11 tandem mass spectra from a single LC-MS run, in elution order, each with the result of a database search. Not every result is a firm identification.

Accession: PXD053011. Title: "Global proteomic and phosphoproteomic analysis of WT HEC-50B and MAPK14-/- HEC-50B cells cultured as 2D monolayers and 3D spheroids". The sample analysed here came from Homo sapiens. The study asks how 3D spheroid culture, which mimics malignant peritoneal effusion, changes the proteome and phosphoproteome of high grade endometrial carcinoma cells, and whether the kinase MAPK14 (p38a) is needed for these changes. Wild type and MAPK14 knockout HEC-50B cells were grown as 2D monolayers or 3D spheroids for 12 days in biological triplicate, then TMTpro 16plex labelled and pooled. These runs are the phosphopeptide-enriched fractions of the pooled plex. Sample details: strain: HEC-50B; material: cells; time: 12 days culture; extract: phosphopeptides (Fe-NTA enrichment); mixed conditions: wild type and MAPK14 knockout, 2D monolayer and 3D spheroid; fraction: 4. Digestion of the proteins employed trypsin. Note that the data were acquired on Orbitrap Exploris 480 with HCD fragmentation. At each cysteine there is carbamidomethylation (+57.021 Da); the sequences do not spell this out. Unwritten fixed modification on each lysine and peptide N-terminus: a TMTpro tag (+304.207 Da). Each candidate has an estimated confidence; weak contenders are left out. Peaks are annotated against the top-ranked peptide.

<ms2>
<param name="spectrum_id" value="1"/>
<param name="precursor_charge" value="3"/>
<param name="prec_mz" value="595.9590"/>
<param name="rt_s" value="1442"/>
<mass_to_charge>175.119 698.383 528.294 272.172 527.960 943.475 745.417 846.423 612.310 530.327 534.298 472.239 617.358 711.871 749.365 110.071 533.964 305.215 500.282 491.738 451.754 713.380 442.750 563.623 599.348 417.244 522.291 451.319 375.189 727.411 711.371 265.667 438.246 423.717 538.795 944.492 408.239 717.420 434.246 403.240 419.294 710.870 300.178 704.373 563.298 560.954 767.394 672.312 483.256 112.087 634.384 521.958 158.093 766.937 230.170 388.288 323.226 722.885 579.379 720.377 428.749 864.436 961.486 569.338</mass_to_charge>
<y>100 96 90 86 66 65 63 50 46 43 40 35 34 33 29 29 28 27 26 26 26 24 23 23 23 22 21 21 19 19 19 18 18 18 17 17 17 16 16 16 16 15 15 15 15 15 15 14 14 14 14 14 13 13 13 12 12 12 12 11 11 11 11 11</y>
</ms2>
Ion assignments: y1+ +R 175.119, y2+ +P 272.172, b2+ +PQ 530.327, b3+ +S 617.358, b4+ +Q 745.417, b7++ +PPH 538.795, y1-NH3+ 158.093, y4-H3PO4+ 438.246, y6-H3PO4+ 612.310, y7-H3PO4+ 749.365, y7-H3PO4++ 375.189, y8-H3PO4+ 846.423, y8-H3PO4++ 423.717, y9-H3PO4+ 943.475, y9-H3PO4++ 472.239, b3-H2O+ 599.348, b4-H2O+ 727.411, a4+ 717.420, parent-H3PO4+++ 563.298, H immonium 110.071, R-NH3 immonium 112.087, whole tag 305.215
Likeliest peptide: PQSQPPHSSPS[Phospho]PR
Chance of being right: 85%
Other candidates: PQSQPPHSS[Phospho]PSPR (confidence 10%)
The doubt is over which residue is modified.
Precursor error: +1.1 ppm
Observed mass: 1784.855 Da

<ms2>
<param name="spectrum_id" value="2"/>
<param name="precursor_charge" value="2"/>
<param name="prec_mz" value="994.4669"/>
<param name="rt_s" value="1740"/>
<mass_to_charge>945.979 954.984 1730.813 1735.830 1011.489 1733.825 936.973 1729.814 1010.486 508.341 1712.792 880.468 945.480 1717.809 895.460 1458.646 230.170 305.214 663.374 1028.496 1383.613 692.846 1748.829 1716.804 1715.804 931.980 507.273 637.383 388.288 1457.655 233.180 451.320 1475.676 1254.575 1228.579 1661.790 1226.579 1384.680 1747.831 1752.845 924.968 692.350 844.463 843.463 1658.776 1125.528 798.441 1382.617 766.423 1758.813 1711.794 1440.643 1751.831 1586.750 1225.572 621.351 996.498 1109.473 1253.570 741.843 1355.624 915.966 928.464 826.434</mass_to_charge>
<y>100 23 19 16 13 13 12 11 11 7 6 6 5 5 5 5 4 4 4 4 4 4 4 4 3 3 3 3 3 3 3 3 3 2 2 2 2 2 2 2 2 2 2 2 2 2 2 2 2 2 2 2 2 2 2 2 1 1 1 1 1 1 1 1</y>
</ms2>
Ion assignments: y1+ +K 451.320, y2+ +G 508.341, y3+ +E 637.383, y4+ +E 766.423, y5+ +N 880.468, b2+ +SD 507.273, b3+ +R 663.374, b4+ +Y 826.434, y9-H3PO4++ 692.350, b5-H3PO4+ 895.460, b6-H3PO4+ 1010.486, b8-H3PO4+ 1253.570, b9-H3PO4+ 1382.617, a4+ 798.441, parent-H3PO4++ 945.480, whole tag 305.214, b6-H3PO4+ iso1 1011.489
Likeliest peptide: SDRYS[Phospho]DNEEGK
Chance of being right: 90%
Precursor error: +0.6 ppm
Taxon: Homo sapiens
Observed mass: 1986.919 Da

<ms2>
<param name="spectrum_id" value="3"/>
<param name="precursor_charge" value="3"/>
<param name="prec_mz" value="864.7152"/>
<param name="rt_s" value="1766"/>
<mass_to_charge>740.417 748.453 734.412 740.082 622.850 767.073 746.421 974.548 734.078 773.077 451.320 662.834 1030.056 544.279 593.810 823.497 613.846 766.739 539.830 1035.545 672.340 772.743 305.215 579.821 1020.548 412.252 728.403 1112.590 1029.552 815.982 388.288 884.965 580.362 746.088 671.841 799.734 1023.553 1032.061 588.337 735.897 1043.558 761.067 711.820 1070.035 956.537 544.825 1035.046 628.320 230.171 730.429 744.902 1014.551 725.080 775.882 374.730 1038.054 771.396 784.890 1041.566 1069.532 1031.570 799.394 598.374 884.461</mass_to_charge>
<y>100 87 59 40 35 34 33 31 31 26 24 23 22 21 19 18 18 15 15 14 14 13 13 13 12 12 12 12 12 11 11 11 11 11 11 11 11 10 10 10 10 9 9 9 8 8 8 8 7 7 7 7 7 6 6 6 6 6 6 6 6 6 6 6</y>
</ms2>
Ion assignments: y1+ +K 451.320, y2+ +E 580.362, y4+ +PA 748.453, y4++ 374.730, y6+ +PE 974.548, b2+ +HR 598.374, y6-H2O+ 956.537, b4-H3PO4+ 823.497, b4-H3PO4++ 412.252, b6-H3PO4++ 544.279, b7-H3PO4++ 593.810, whole tag 305.215
Likeliest peptide: HRRS[Phospho]PS[Phospho]VS[Phospho]S[Phospho]PEPAEK
Chance of being right: 99%
Precursor error: +0.1 ppm
Taxon: Homo sapiens
Observed mass: 2591.124 Da

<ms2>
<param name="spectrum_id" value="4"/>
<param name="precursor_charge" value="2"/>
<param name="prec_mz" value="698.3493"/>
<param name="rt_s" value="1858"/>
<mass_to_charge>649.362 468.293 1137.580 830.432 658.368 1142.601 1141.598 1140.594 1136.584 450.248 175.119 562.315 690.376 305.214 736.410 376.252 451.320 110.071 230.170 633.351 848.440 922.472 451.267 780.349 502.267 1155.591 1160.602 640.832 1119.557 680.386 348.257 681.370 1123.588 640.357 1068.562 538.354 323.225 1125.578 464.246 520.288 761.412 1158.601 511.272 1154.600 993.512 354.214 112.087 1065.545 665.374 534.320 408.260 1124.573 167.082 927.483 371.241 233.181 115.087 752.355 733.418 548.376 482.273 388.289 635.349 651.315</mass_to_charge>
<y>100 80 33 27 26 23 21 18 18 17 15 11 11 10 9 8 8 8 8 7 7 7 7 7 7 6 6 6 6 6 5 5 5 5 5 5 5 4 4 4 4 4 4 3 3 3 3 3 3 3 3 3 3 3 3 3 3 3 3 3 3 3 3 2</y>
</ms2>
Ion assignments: y1+ +R 175.119, y3+ +PV 371.241, y4+ +P 468.293, b1+ +A 376.252, b3+ +GE 562.315, b4+ +A 633.351, b5+ +G 690.376, b6+ +A 761.412, y3-NH3+ 354.214, y4-NH3+ 451.267, y7-H3PO4+ 665.374, y8-H3PO4+ 736.410, y10-H3PO4+ 922.472, b7-H3PO4+ 830.432, b8-H3PO4+ 927.483, a1+ 348.257, a3+ 534.320, a6+ 733.418, parent-H3PO4++ 649.362, R-NH3 immonium 112.087, whole tag 305.214
Likeliest peptide: AGEAGAS[Phospho]PPVR
Chance of being right: 99%
Precursor error: -2.8 ppm
Taxon: Homo sapiens
Observed mass: 1394.684 Da

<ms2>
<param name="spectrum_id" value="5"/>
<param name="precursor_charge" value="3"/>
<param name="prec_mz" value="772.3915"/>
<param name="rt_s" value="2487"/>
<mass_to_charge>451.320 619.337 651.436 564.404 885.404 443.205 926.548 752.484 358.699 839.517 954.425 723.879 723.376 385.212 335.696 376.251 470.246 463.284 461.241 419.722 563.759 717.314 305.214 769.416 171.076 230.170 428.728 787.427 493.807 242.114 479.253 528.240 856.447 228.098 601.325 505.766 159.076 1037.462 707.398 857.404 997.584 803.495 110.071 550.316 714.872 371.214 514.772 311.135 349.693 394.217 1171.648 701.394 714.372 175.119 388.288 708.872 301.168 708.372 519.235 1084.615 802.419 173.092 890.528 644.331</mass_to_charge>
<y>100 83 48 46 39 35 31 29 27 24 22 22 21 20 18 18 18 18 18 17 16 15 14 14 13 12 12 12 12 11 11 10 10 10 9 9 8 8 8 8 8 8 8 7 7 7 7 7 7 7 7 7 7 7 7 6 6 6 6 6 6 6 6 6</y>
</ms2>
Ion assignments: y1+ +K 451.320, y2+ +L 564.404, y3+ +S 651.436, y4+ +T 752.484, y5+ +S 839.517, y6+ +S 926.548, y7+ +A 997.584, y8+ +S 1084.615, y9+ +S 1171.648, b1+ +A 376.251, b2+ +S 463.284, b3+ +S 550.316, b4+ +S[Phospho] 717.314, b6+ +PA 885.404, b4-H3PO4+ 619.337, b6-H3PO4+ 787.427, b7-H2O+ 954.425, a6+ 857.404, int(AS) 159.076, int(TA) 173.092, whole tag 305.214
Likeliest peptide: ASSS[Phospho]PASTASSASSTSLK
Chance of being right: 95%
Precursor error: -1.0 ppm
Taxon: Homo sapiens
Observed mass: 2314.153 Da

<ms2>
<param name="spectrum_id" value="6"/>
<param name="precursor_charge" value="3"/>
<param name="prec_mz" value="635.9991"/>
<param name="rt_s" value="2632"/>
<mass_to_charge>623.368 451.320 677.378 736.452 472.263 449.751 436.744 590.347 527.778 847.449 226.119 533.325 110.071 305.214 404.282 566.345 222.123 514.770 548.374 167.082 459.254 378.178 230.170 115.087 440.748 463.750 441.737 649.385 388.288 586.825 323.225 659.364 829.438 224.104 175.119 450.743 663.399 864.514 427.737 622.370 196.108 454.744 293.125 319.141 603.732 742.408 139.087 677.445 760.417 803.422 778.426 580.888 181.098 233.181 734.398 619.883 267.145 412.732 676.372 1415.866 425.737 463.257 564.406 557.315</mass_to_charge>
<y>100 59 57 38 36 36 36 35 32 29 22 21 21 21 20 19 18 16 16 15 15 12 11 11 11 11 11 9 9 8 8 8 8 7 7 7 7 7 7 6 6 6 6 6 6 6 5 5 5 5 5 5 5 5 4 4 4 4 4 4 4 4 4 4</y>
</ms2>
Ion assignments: y1+ +K 451.320, y2+ +D 566.345, y3+ +G 623.368, y4+ +I 736.452, y5+ +Q 864.514, b1+ +V 404.282, b2+ +E 533.325, b3+ +G 590.347, b4+ +S 677.378, b5+ +T 778.426, b4-H2O+ 659.364, b5-H2O+ 760.417, b6-H3PO4+ 847.449, a4+ 649.385, int(PQ) 226.119, whole tag 305.214
Likeliest peptide: VEGSTS[Phospho]PQIGDK
Chance of being right: 99%
Precursor error: +0.7 ppm
Taxon: Homo sapiens
Observed mass: 1904.975 Da

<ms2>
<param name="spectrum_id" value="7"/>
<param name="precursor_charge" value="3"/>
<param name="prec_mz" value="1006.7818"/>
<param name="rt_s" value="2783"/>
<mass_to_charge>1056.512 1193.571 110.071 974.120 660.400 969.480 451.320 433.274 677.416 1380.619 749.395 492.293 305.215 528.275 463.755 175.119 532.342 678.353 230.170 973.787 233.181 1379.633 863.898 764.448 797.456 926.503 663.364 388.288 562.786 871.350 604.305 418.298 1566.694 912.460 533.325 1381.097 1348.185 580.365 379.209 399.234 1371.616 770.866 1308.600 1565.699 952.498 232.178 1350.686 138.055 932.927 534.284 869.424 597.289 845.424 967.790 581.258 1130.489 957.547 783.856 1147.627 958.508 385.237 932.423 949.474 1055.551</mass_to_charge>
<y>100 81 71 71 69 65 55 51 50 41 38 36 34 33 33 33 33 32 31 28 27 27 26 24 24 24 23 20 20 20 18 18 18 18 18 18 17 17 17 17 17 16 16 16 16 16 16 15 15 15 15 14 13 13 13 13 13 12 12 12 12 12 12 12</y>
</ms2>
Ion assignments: y1+ +R 175.119, y3+ +GF 379.209, y4+ +L 492.293, y6+ +GE 678.353, y7+ +A 749.395, y8+ +Y 912.460, y9+ +G 969.480, y10+ +S 1056.512, y11+ +H 1193.571, y11++ 597.289, y12+ +D 1308.600, y13+ +A 1379.633, y15+ +GE 1565.699, b1+ +Q 433.274, b2+ +V 532.342, b3+ +Q 660.400, b4+ +H 797.456, b4++ 399.234, b5+ +E 926.503, b5++ 463.755, b6+ +E 1055.551, b6++ 528.275, y5-NH3+ 604.305, y21-H3PO4++ 1130.489, b7-H3PO4++ 562.786, b11-H3PO4++ 770.866, b13-H3PO4++ 863.898, b14-H3PO4++ 932.423, parent-H3PO4+++ 973.787, H immonium 110.071, whole tag 305.215, b14-H3PO4++ iso1 932.927, parent-H3PO4+++ iso1 974.120, y15+ iso1 1566.694
Likeliest peptide: QVQHEES[Phospho]TEGEADHSGYAGELGFR at M+1
Chance of being right: 95%
Other candidates: QVQHEEST[Phospho]EGEADHSGYAGELGFR at M+1 (confidence 5%)
The doubt is over which residue is modified.
Taxon: Homo sapiens
Observed mass: 3017.324 Da (M+1 peak)

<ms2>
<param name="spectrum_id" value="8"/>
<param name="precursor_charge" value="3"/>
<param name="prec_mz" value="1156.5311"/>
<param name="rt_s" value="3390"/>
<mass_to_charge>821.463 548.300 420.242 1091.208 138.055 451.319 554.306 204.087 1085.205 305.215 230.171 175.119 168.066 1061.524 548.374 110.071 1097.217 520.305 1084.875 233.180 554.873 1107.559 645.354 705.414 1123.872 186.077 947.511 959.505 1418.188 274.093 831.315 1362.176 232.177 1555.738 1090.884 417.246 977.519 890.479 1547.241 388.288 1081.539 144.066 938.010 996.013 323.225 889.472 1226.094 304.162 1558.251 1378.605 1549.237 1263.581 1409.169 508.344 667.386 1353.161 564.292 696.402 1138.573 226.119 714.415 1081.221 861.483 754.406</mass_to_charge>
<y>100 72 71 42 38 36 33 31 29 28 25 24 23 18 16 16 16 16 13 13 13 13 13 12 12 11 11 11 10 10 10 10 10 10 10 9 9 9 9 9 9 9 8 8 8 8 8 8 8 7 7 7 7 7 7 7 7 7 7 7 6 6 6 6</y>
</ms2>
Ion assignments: y1+ +R 175.119, y2+ +E 304.162, y3+ +L 417.246, y4+ +H 554.306, y5+ +I 667.386, y7+ +PG 821.463, y10++ +KSS[Phospho] 754.406, b1+ +D 420.242, b2+ +Q 548.300, b3+ +P 645.354, b5+ +PF 889.472, b7+ +GD 1061.524, b9+ +SD 1263.581, b10+ +D 1378.605, y8-H3PO4+ 890.479, y9-H3PO4+ 977.519, y10-H3PO4++ 705.414, a2+ 520.305, a5+ 861.483, int(QP) 226.119, H immonium 110.071, whole tag 305.215
Likeliest peptide: DQPPFGDSDDS[Phospho]VEADKSS[Phospho]PGIHLER at M+1
Chance of being right: 95%
Taxon: Homo sapiens
Observed mass: 3466.571 Da (M+1 peak)

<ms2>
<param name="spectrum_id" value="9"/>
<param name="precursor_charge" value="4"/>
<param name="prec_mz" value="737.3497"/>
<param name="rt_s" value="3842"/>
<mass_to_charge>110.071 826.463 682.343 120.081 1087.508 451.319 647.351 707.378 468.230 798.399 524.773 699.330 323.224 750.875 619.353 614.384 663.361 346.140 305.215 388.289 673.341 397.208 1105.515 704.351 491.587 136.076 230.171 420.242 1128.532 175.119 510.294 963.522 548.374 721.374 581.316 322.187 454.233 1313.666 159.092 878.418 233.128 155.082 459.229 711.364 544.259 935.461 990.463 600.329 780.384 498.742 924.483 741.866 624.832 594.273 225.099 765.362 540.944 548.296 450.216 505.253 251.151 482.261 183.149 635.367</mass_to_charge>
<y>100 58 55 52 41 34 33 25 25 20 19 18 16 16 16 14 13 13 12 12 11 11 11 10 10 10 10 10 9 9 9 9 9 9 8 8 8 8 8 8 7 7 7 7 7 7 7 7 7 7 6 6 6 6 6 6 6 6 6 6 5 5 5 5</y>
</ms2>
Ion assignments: y1+ +R 175.119, y2+ +F 322.187, b1+ +D 420.242, b2+ +Q 548.296, b3+ +Y 711.364, b4+ +S 798.399, b5+ +H 935.461, b5++ 468.230, b6++ +L 524.773, b7++ +L 581.316, b8++ +S 624.832, b9++ +D 682.343, b10++ +H 750.875, y4-H3PO4+ 505.253, y6-H3PO4+ 699.330, y8-H3PO4+ 990.463, y9-H3PO4+ 1087.508, y9-H3PO4++ 544.259, b4-H2O+ 780.384, b5-H2O++ 459.229, b9-H2O++ 673.341, b10-H2O++ 741.866, int(SH) 225.099, int(HL) 251.151, H immonium 110.071, F immonium 120.081, Y immonium 136.076, whole tag 305.215
Likeliest peptide: DQYSHLLSDHFLPYQGHNS[Phospho]FR at M+1
Chance of being right: 98%
Taxon: Homo sapiens
Observed mass: 2945.370 Da (M+1 peak)

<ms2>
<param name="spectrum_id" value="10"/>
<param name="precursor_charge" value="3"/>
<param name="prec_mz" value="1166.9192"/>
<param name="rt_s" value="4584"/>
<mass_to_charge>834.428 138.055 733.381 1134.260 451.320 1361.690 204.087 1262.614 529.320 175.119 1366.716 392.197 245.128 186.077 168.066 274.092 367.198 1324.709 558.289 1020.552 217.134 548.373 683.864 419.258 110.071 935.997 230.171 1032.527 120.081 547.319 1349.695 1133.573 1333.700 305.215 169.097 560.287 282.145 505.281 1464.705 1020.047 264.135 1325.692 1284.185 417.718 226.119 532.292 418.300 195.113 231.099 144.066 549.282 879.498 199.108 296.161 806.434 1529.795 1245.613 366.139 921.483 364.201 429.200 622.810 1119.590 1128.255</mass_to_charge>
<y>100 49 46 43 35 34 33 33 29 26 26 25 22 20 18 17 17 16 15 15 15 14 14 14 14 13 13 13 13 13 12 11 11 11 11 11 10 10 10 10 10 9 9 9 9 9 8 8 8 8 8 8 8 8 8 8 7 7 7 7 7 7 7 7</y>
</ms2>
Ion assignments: y1+ +R 175.119, y4+ +PTR 529.320, y13+ 1464.705, b1+ +N 419.258, b2+ +Q 547.319, b4+ +GE 733.381, b5+ +T 834.428, b7+ +PT 1032.527, b8+ +T 1133.573, b9+ +E 1262.614, b10+ +V 1361.690, b12+ +PA 1529.795, y13-H3PO4+ 1366.716, y13-H3PO4++ 683.864, y17-H3PO4++ 935.997, y19-H3PO4++ 1020.047, a5+ 806.434, a10+ 1333.700, int(PFF) 392.197, int(ETPT) 429.200, int(PFFL) 505.281, int(PAPFF) 560.287, F immonium 120.081, whole tag 305.215, y19-H3PO4++ iso1 1020.552
Likeliest peptide: NQGETPTTEVPAPFFLPASLSANNT[Phospho]PTRR at M+1
Chance of being right: 55%
Other candidates: NQGETPTTEVPAPFFLPASLS[Phospho]ANNTPTRR at M+1 (confidence 15%); NQGETPTTEVPAPFFLPAS[Phospho]LSANNTPTRR at M+1 (confidence 15%)
The doubt is over which residue is modified.
Taxon: Homo sapiens
Observed mass: 3497.736 Da (M+1 peak)

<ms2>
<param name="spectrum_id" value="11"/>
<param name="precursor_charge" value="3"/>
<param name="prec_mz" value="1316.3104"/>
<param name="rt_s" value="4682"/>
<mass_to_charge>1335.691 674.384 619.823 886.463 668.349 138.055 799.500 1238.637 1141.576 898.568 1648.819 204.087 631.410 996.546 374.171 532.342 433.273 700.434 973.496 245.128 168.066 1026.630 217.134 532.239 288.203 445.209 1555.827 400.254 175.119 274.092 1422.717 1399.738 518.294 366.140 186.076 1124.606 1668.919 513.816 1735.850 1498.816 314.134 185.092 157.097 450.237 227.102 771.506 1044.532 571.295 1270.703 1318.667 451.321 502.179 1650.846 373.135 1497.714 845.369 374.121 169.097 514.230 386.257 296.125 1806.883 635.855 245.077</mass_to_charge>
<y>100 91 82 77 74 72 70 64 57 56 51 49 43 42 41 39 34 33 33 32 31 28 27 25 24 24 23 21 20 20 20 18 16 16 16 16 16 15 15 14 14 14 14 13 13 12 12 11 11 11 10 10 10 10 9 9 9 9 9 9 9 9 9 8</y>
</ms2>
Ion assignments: y1+ +R 175.119, y2+ +I 288.203, y4+ +TE 518.294, y6+ +GV 674.384, y8+ +PD 886.463, y9+ +S 973.496, y10+ +A 1044.532, y11+ +P 1141.576, y11++ 571.295, y12+ +P 1238.637, y12++ 619.823, y13+ +P 1335.691, y13++ 668.349, y14+ +S 1422.717, y16+ +PE 1648.819, y17+ +S 1735.850, y18+ +A 1806.883, b1+ +Q 433.273, b2+ +V 532.342, b3+ +V 631.410, b6+ +S[Phospho]VV 996.546, b7+ +Q 1124.606, b10+ +DEE 1497.714, y13-NH3+ 1318.667, b4-H3PO4+ 700.434, b5-H3PO4+ 799.500, b6-H3PO4+ 898.568, b7-H3PO4+ 1026.630, b9-H3PO4+ 1270.703, b10-H3PO4+ 1399.738, b11-H3PO4+ 1498.816, b12-H3PO4+ 1555.827, b13-H3PO4+ 1668.919, int(VG) 157.097, int(PA) 169.097, int(SP) 185.092, int(PF-CO) 217.134, int(PE) 227.102, int(DE) 245.077, int(PF) 245.128, int(SPE-H2O) 296.125, int(SPE) 314.134, int(VVS[Phospho]) 366.140, int(QDE) 373.135, int(DEE) 374.121, int(PFE) 374.171, int(PFEA) 445.209, int(PPPAS) 450.237, int(QDEE) 502.179, int(PFEAS) 532.239
Likeliest peptide: QVVS[Phospho]VVQDEEVGLPFEASPESPPPASPDGVTEIR at M+1
Chance of being right: 99%
Taxon: Homo sapiens
Observed mass: 3945.909 Da (M+1 peak)